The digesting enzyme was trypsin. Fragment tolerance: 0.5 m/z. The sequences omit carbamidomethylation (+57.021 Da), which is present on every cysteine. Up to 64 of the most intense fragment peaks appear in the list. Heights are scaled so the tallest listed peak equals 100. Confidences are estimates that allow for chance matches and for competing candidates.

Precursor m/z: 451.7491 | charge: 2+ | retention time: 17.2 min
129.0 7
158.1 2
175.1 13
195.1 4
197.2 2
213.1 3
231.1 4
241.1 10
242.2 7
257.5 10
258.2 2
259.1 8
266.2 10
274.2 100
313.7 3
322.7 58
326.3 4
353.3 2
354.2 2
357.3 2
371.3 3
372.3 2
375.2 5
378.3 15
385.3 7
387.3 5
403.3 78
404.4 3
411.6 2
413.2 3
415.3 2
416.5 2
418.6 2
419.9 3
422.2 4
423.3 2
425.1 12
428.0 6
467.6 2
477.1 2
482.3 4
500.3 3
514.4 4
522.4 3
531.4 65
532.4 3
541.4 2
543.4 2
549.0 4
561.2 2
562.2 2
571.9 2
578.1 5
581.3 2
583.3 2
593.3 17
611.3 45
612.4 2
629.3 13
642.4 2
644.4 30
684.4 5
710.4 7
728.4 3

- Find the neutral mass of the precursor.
  Applying (m/z − 1.00728) × 2 yields 901.484 Da.

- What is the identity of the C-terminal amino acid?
  That is arginine (R).

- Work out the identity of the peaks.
  175.1	y1 +R
274.2	y2 +V
403.3	y3 +E
531.4	y4 +K
266.2	y4++
644.4	y5 +I
322.7	y5++
259.1	b2 +EE
500.3	b4 +IK
629.3	b5 +E
728.4	b6 +V
158.1	y1-NH3
385.3	y3-H2O
514.4	y4-NH3
378.3	y6-H2O++
241.1	b2-H2O
354.2	b3-H2O
482.3	b4-H2O
611.3	b5-H2O
710.4	b6-H2O
231.1	a2
404.4	y3 13C
532.4	y4 13C
612.4	b5-H2O 13C

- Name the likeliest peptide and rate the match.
  EEIKEVR - 99%

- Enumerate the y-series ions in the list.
  y1, y2, y3, y4 and y5.

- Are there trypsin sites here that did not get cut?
  1 left uncut: after K4.